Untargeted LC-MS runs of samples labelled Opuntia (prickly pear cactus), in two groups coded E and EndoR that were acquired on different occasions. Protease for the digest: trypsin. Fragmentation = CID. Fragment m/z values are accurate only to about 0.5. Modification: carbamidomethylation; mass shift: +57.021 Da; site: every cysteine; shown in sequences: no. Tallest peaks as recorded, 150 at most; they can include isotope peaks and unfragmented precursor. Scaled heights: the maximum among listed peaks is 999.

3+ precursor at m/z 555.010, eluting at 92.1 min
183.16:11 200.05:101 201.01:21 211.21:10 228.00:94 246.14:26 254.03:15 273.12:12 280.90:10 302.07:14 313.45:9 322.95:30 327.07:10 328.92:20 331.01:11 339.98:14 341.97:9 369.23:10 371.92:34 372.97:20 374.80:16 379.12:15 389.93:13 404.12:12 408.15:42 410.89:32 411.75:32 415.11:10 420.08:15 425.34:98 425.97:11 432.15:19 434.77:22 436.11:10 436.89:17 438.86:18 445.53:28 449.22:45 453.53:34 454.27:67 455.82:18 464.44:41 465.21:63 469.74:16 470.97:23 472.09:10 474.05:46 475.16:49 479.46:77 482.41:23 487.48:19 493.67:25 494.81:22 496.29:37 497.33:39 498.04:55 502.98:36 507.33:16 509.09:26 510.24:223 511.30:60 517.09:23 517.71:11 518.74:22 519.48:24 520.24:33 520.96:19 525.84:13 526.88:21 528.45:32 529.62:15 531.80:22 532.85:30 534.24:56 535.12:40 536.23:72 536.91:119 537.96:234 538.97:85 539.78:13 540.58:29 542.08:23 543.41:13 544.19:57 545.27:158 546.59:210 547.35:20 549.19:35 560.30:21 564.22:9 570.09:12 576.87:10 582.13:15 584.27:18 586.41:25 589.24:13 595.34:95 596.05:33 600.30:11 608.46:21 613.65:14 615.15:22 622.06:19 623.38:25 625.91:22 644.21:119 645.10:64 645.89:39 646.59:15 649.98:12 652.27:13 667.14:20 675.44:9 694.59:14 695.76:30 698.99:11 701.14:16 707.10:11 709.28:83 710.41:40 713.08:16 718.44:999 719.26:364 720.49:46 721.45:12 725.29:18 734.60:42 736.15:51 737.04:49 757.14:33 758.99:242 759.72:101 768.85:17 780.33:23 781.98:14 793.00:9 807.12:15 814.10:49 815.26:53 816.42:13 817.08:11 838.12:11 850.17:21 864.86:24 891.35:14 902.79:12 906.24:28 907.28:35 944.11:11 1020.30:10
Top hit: NLPLLGQIGLVADLVK
Confidence: near certain
Next best: n/a
Modified residues: none
Calculated mass: 1662.0080 Da
Bonds covered: 7 of 15
Order not shown by the fragments: N1-L2, P3-I8, G9-L10, D13-L14
Ions assigned: 246.14 y2, 545.27 y5, 644.21 y6, 718.44 y14^2, 228.00 b2, 425.34 b8^2, 510.24 b10^2, 595.34 b12^2, 709.28 b14^2, 758.99 b15^2, 200.05 a2, 645.10 y6 isotope